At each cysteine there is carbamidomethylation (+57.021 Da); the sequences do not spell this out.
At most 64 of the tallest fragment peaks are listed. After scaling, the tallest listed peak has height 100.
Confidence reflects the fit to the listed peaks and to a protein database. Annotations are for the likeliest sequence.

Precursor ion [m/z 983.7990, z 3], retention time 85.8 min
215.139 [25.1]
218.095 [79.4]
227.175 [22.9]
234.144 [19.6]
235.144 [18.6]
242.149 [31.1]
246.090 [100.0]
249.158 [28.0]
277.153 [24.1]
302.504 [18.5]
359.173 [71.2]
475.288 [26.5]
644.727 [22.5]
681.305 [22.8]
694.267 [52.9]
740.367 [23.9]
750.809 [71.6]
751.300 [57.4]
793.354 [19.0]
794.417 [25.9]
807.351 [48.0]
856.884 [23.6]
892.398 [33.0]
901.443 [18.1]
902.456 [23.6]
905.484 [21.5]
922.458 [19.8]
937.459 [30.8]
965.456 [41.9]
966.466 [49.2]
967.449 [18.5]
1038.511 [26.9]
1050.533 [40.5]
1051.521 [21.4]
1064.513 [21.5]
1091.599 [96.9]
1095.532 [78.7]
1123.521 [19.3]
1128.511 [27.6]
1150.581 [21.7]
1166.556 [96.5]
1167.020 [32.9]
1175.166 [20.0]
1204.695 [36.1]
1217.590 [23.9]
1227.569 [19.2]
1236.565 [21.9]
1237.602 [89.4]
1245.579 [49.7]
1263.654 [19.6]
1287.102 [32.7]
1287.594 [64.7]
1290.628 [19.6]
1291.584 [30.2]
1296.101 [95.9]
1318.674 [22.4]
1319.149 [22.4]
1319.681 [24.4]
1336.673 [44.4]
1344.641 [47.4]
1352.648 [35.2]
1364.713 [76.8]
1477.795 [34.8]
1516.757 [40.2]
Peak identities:
215.139,IT internal
218.095,a2
227.175,LI internal
234.144,y2
242.149,VAA internal
246.090,b2
359.173,b3
475.288,y5
937.459,y9
1038.511,y10
1095.532,y11
1166.556,y12
1236.565,y25-18(2+)
1237.602,y13
1245.579,y25(2+)
1287.102,y26-18(2+)
1287.594,y26-17(2+)
1296.101,y26(2+)
1336.673,y14
1352.648,y27(2+)
Candidate peptides:
- NMITGTSQADCAVLIVAAGTGEFEAGISK with a potassium ion in place of a proton (+37.956 Da) (unlocalised) (prob. 0.40)
Precursor neutral mass: 2948.375 Da

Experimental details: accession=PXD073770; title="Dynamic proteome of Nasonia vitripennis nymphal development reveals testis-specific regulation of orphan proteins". Origin (species): Nasonia vitripennis. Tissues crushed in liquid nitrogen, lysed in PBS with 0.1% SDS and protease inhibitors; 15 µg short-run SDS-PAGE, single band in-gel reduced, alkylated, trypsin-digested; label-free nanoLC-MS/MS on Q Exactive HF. Proteins were digested with trypsin. The peptides were measured on Q Exactive HF.